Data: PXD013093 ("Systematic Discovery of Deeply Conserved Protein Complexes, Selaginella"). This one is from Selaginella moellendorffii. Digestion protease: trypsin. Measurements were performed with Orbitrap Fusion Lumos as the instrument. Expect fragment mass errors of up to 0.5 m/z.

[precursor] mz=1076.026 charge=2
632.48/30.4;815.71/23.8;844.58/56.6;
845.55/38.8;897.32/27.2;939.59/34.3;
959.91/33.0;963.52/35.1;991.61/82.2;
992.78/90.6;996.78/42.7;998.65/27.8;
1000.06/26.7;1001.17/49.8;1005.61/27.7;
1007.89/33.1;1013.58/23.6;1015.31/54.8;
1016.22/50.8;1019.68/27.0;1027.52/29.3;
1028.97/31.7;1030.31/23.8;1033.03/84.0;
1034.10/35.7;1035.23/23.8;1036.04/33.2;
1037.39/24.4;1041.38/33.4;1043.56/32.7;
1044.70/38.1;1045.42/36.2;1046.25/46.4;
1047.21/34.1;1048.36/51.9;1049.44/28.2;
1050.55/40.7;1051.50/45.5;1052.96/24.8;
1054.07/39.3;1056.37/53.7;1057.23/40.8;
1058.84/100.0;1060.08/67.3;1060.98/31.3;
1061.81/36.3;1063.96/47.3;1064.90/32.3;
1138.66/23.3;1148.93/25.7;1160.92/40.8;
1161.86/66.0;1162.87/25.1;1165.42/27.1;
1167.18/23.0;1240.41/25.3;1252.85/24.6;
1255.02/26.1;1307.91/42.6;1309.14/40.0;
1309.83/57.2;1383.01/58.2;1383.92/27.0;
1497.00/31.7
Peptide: HYNIQIEYVFPDAGEVEK
Assignment confidence: very likely, 90%
Intensity explained: 19%
Backbone bonds with an ion: 6 of 17
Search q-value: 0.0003
Fragment matches:
632.48/30.4 y6;815.71/23.8 ?;844.58/56.6 y8;
845.55/38.8 y8 isotope;897.32/27.2 ?;939.59/34.3 ?;
959.91/33.0 ?;963.52/35.1 ?;991.61/82.2 y9;
992.78/90.6 ?;996.78/42.7 ?;998.65/27.8 ?;
1000.06/26.7 ?;1001.17/49.8 ?;1005.61/27.7 ?;
1007.89/33.1 y17²⁺;1013.58/23.6 ?;1015.31/54.8 ?;
1016.22/50.8 ?;1019.68/27.0 ?;1027.52/29.3 ?;
1028.97/31.7 ?;1030.31/23.8 ?;1033.03/84.0 ?;
1034.10/35.7 ?;1035.23/23.8 ?;1036.04/33.2 ?;
1037.39/24.4 ?;1041.38/33.4 ?;1043.56/32.7 ?;
1044.70/38.1 b8-NH3;1045.42/36.2 ?;1046.25/46.4 ?;
1047.21/34.1 ?;1048.36/51.9 ?;1049.44/28.2 ?;
1050.55/40.7 ?;1051.50/45.5 ?;1052.96/24.8 ?;
1054.07/39.3 ?;1056.37/53.7 ?;1057.23/40.8 ?;
1058.84/100.0 ?;1060.08/67.3 ?;1060.98/31.3 ?;
1061.81/36.3 b8;1063.96/47.3 ?;1064.90/32.3 ?;
1138.66/23.3 ?;1148.93/25.7 ?;1160.92/40.8 b9;
1161.86/66.0 ?;1162.87/25.1 ?;1165.42/27.1 ?;
1167.18/23.0 ?;1240.41/25.3 ?;1252.85/24.6 ?;
1255.02/26.1 ?;1307.91/42.6 b10;1309.14/40.0 ?;
1309.83/57.2 ?;1383.01/58.2 y12;1383.92/27.0 y12 isotope;
1497.00/31.7 ?